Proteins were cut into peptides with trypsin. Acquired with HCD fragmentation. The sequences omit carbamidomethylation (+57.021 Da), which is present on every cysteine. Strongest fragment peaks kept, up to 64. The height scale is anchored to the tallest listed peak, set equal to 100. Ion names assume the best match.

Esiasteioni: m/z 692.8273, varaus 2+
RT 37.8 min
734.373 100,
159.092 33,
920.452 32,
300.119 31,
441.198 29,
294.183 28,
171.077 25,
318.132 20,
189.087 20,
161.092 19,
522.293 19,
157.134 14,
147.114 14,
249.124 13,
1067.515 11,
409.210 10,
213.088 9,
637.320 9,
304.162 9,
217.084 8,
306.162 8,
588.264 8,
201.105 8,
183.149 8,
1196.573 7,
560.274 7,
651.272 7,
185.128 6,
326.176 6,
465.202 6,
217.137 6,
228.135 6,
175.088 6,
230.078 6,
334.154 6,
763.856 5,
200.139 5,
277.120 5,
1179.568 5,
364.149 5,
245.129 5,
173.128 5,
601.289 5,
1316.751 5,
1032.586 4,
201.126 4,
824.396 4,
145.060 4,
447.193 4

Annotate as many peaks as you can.
y1 147.114
immonium W 159.092
a2 161.092
b2-H2O 171.077
b2 189.087
int. PD 213.088
int. SE 217.084
int. EF-CO 249.124
int. EF 277.120
y2 294.183
b3-H2O 300.119
int. FW-CO 306.162
b3 318.132
int. FW 334.154
int. SEF 364.149
y3 409.210
int. PDLD 441.198
b4-H2O 447.193
b4 465.202
y4 522.293
int. PDLDF 588.264
y5 637.320
b5 651.272
y6 734.373
y7 920.452
y8 1067.515
y9 1196.573

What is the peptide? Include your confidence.
TSEFWPDLDFK (very strong, 99%)

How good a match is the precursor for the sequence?
The m/z calculates to 692.8246, so the error is +3.9 ppm.

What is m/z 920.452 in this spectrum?
For m/z 920.452, the assignment is y7: the last 7 residues (WPDLDFK), charge 1+.